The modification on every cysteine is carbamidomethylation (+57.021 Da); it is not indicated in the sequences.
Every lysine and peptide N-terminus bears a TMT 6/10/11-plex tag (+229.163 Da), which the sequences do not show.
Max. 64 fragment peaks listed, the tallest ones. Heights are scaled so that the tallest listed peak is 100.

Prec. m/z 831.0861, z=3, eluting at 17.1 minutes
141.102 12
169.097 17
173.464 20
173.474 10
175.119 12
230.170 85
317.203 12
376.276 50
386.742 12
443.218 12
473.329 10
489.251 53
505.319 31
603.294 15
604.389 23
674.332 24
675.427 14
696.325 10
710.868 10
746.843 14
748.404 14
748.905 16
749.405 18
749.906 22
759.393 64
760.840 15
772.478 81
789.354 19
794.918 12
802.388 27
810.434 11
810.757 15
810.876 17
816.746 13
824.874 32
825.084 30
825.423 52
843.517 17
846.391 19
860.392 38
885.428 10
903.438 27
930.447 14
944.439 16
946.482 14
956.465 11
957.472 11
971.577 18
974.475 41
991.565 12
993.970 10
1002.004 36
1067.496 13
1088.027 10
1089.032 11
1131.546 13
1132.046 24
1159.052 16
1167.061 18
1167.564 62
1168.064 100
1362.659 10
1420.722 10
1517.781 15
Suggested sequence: SGDNAQTAPPSNEGAAPAVEK + a sodium ion in place of a proton (+21.982 Da) (site open)
Probability correct: 0.90
Source protein: PWWP domain-containing protein (CTHT_0009460, G0S0B8); Protein's organism: Chaetomium thermophilum; Observed mass: 2490.236 Da
Matched peaks: 141.10 [internal AP-28] | 169.10 [internal AP] | 230.17 [cleaved tag] | 317.20 [b1] | 376.28 [y1] | 386.74 [y5^2] | 489.25 [b3] | 505.32 [y2] | 603.29 [b4] | 604.39 [y3] | 674.33 [b5] | 675.43 [y4] | 710.87 [y12^2] | 759.39 [y13^2] | 772.48 [y5] | 794.92 [y14^2] | 802.39 [b6] | 825.08 [precursor-18^3] | 825.42 [precursor-18^3 isotope] | 843.52 [y6] | 885.43 [b7-18] | 903.44 [b7] | 946.48 [a8] | 956.47 [b8-18] | 957.47 [b8-18 isotope] | 971.58 [y8] | 974.48 [b8] | 1002.00 [y18^2] | 1088.03 [y20^2] | 1420.72 [y12] | 1517.78 [y13]

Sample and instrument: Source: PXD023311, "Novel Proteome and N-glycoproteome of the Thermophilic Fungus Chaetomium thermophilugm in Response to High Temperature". The sample was obtained from Thermochaetoides thermophila. Conditions of this sample: strain: CGMCC 3.17990; material: mycelium; medium: CCM medium; time: 3 days growth; temperature: 30, 50 and 55 °C mixed in one TMT set; fraction: 2. The proteins had been digested by trypsin. The mass spectrometer used was Q Exactive Plus, with HCD as the fragmentation method.